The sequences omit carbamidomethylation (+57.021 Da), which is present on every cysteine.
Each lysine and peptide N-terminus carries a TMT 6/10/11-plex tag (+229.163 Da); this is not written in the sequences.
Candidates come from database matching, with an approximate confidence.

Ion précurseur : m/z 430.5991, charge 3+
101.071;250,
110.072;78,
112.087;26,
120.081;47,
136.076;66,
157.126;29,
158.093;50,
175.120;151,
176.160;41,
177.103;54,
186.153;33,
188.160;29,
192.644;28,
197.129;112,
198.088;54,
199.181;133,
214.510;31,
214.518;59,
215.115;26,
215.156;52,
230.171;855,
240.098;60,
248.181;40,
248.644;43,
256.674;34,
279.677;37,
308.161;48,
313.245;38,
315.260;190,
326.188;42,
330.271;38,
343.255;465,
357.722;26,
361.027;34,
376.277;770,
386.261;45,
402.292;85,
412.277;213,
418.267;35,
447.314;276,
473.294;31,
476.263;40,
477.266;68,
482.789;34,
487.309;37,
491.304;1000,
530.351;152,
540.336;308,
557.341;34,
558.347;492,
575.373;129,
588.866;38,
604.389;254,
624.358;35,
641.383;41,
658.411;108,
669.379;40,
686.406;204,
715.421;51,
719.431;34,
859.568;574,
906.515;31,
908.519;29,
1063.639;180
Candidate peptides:
  LSQQLDK: highly likely, 95%
PTMs: only the fixed ones
Precursor mass error: -0.1 ppm
Share of listed intensity explained: 63%
Bond coverage: 5 of 6
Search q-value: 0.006
Protein match: General transcription factor IIF subunit 2 (GTF2F2, P13984)
Protein's organism: Homo sapiens
Precursor neutral mass: 1288.775 Da
Order taken from the database: S2-Q3
Fragment assignments: 101.07 [imm Q] | 230.17 [intact tag] | 315.26 [a1] | 343.26 [b1] | 357.72 [y4-H2O++] | 376.28 [y1] | 402.29 [a2] | 412.28 [b2-H2O] | 473.29 [y2-H2O] | 491.30 [y2] | 530.35 [a3] | 540.34 [b3-H2O] | 558.35 [b3] | 604.39 [y3] | 658.41 [a4] | 669.38 [b4-NH3] | 686.41 [b4] | 715.42 [y4-NH3]

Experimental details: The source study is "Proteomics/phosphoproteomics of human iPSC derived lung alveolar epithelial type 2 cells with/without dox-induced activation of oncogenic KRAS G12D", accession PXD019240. Organism: Homo sapiens. Recorded for this sample: strain: iPSC line with NKX2-1 GFP and SFTPC tdTomato reporters; material: iPSC-derived alveolar epithelial type 2 cells; genotype: doxycycline-inducible KRAS G12D in AAVS1; extract: whole proteome; tmt mix: doxycycline vs vehicle. Protease: trypsin. Instrument used: Q Exactive HF-X. Charge deconvolution was applied to those fragments whose charge was readable.